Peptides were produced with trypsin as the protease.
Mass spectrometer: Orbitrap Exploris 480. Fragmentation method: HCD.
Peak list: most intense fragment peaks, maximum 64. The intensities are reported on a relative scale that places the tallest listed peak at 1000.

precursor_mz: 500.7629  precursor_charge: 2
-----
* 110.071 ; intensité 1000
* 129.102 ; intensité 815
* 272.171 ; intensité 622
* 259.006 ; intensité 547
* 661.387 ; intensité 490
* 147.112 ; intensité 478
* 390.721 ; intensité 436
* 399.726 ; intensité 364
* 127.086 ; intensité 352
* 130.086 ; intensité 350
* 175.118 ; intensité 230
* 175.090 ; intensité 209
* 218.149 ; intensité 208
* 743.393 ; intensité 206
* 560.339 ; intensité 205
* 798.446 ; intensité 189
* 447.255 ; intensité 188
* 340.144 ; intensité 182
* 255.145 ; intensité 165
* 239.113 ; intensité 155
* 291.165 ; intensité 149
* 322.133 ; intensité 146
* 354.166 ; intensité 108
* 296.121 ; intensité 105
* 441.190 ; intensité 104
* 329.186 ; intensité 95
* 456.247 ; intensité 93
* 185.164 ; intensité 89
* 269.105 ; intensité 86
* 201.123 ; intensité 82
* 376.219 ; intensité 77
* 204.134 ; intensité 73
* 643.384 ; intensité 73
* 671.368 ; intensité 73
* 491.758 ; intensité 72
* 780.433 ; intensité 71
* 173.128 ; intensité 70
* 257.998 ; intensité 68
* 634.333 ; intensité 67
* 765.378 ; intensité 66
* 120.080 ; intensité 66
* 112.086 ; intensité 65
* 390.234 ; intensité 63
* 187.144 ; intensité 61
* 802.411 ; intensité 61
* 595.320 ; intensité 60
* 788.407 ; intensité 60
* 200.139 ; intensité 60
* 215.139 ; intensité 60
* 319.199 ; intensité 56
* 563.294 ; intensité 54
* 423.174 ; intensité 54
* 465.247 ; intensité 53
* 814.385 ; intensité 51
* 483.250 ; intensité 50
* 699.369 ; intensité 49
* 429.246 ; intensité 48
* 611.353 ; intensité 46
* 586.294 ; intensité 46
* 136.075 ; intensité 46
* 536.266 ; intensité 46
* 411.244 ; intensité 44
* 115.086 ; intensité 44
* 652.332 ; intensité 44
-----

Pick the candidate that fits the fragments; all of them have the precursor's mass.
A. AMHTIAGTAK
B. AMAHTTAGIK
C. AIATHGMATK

Answer: A, AMHTIAGTAK. Tally of matched b and y ions: 12 for A, 4 for B and 3 for C.

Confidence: 0.99
Peak identities:
mz,ion
110.071,Imm-H
129.102,y1-H2O+
661.387,y7+
147.112,y1+
390.721,y8-H2O++
399.726,y8++
130.086,y1-NH3+
175.090,a2+
218.149,y2+
560.339,y6+
798.446,y8+
447.255,y5+
340.144,b3+
239.113,internal-HT
322.133,b3-H2O+
441.190,b4+
269.105,internal-MH
201.123,y2-NH3+
376.219,y4+
491.758,prec-H2O++
780.433,y8-H2O+
187.144,internal-TI-CO
200.139,y2-H2O+
215.139,internal-TI
319.199,y3+
465.247,y9++
429.246,y5-H2O+
536.266,b5-H2O+